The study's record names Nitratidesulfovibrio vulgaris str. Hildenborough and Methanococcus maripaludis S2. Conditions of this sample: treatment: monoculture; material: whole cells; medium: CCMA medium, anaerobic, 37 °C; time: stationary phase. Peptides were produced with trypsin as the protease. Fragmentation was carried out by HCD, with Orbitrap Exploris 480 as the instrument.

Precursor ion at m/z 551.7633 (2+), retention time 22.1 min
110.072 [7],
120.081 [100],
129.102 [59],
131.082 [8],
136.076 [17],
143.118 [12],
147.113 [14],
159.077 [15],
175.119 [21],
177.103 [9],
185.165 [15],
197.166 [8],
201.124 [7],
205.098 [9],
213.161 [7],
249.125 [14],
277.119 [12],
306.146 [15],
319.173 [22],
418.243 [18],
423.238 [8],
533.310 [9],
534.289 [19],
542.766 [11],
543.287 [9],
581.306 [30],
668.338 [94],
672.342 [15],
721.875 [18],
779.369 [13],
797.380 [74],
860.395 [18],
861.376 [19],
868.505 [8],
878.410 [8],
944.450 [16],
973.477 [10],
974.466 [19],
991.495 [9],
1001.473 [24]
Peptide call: TGFESYVGSR
Probability correct: 99%
Alternative assignments: none in contention
PTMs: none
Formula: C48H71N13O17
Share of listed intensity explained: 62%
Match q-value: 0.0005
Protein: CDC48 cell division cycle protein family member (MMP0176, Q6M0U2)
Measured neutral mass: 1101.512 Da
Order taken from the database: G8-S9
Assignments:
immonium F 120.08
y6 668.34
y7 797.38
y5 581.31
y9 1001.47
y3 319.17
y1 175.12
y4 418.24
immonium Y 136.08
y8 944.45
b2 159.08
b3 306.15
FE-28 internal 249.13
y7-18 779.37
FE internal 277.12
GF-28 internal 177.10
GF internal 205.10
a2 131.08